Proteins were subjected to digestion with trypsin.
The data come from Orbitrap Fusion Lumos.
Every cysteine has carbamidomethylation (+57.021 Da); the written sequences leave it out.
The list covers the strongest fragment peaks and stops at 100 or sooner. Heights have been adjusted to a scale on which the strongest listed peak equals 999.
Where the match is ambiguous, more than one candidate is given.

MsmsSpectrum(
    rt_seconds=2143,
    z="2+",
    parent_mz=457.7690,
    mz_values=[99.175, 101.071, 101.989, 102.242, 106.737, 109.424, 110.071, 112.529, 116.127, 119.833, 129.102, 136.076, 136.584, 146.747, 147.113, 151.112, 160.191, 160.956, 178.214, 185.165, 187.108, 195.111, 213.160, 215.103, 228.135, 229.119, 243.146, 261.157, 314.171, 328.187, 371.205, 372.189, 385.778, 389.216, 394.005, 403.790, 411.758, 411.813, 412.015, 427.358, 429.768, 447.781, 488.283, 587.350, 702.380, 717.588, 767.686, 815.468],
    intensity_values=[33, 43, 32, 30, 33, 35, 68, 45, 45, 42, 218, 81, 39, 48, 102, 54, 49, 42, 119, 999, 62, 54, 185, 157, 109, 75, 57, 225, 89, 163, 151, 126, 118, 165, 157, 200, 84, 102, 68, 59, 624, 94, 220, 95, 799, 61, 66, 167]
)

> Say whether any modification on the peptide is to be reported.
No, none to report.

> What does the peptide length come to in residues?
It contains 8 residues.

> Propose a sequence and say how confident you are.
VIDVVQNK [99%]

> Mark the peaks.
185.165 [a2], 702.380 [y6], 261.157 [y2], 488.283 [y4], 129.102 [y1-H2O], 213.160 [b2], 815.468 [y7], 389.216 [y3], 328.187 [b3], 215.103 [DV internal], 371.205 [y3-H2O], 372.189 [y3-NH3], 228.135 [VQ internal], 147.113 [y1], 587.350 [y5], 314.171 [DVV internal], 229.119 [ID internal], 187.108 [DV-CO internal], 243.146 [y2-H2O], 101.071 [imm(Q)]

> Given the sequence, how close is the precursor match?
Theoretical m/z = 457.7689, thus error = +0.2 ppm.

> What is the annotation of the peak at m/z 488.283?
Peak at m/z 488.283, assigned y4: the last 4 residues (VQNK), charge 1+.

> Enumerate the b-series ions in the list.
b2 and b3.

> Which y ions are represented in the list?
y1, y2, y3, y4, y5, y6 and y7.